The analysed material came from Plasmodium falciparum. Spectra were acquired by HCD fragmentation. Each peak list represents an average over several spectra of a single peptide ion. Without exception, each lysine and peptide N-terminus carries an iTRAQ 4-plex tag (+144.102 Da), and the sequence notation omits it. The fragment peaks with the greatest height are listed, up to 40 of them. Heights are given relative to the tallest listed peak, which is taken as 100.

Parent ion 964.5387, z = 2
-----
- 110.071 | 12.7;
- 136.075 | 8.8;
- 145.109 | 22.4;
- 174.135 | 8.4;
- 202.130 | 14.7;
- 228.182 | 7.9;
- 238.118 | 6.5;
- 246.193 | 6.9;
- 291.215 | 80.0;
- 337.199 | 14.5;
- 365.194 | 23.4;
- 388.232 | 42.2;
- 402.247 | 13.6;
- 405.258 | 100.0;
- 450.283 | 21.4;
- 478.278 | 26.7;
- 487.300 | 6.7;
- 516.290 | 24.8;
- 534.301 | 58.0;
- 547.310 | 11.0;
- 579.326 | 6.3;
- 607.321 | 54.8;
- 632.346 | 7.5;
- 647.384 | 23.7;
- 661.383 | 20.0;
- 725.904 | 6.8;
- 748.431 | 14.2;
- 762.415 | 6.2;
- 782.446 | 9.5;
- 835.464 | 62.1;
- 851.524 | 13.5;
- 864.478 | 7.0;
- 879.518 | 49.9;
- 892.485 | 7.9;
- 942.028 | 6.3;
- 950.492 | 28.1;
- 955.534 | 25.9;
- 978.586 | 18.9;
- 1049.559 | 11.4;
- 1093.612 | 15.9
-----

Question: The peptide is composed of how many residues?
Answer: 13 residues.

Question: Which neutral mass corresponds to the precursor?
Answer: (m/z − 1.00728) × 2 = 1927.063 Da.

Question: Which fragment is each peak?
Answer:
291.215 y1 +K
405.258 y2 +N
534.301 y3 +E
647.384 y4 +I
748.431 y5 +T
835.464 y6 +S
950.492 y7 +D
1049.559 y8 +V
661.383 y9(2+) +K
725.904 y10(2+) +E
782.446 y11(2+) +L
202.130 b1 +G
365.194 b2 +Y
478.278 b3 +L
607.321 b4 +E
879.518 b5 +K
978.586 b6 +V
1093.612 b7 +D
547.310 b7(2+)
762.415 b11(2+)
388.232 y2-NH3
516.290 y3-H2O
632.346 b9-H2O(2+)
174.135 a1
337.199 a2
450.283 a3
579.326 a4
851.524 a5
955.534 prec-H2O(2+)
402.247 internal EK
487.300 internal KVD
136.075 immonium Y
145.109 whole tag

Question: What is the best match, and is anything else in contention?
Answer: GYLEKVDSTIENK, high, 99%